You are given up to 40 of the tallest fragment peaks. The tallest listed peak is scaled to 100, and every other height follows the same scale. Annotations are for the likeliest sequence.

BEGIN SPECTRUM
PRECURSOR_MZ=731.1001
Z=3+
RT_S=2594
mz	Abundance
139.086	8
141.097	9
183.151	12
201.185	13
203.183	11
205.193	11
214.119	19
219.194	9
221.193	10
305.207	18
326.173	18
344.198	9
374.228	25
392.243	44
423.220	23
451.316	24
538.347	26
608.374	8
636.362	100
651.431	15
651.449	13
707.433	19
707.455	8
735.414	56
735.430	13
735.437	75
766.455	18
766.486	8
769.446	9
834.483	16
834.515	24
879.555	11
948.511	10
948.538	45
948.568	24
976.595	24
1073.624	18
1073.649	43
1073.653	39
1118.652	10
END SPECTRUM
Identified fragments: int(VN) = 214.119, int(PFV) = 344.198, b1 = 392.243, int(PPLD) = 423.220, y1 = 451.316, y2 = 538.347, a3 = 608.374, b3 = 636.362, y3 = 651.431, a4 = 707.433, b4 = 735.437, y4 = 766.455, b5 = 834.515, y5 = 879.555, b6 = 948.538, y6 = 976.595, y7 = 1073.649, b8 = 1118.652
Assignment: (+304.21)-SPFVVNVAPPLDLSK(+304.21) - confident, 99%
PTMs: an iTRAQ 8-plex tag on the N-terminus and an iTRAQ 8-plex tag on K15
Protein: Calponin-homology (CH) domain-containing protein (FLNC, A0ABI7X0H7)
Residues: 976-990
Species: Felis catus

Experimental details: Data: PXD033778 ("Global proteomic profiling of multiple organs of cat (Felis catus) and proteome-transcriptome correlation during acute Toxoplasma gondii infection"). Biological source: Felis catus. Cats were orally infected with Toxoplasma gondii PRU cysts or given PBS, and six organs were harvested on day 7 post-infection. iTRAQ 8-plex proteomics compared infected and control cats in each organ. Sample conditions: time: 7 days post-infection. Proteins were proteolysed with trypsin. Instrument | TripleTOF 5600.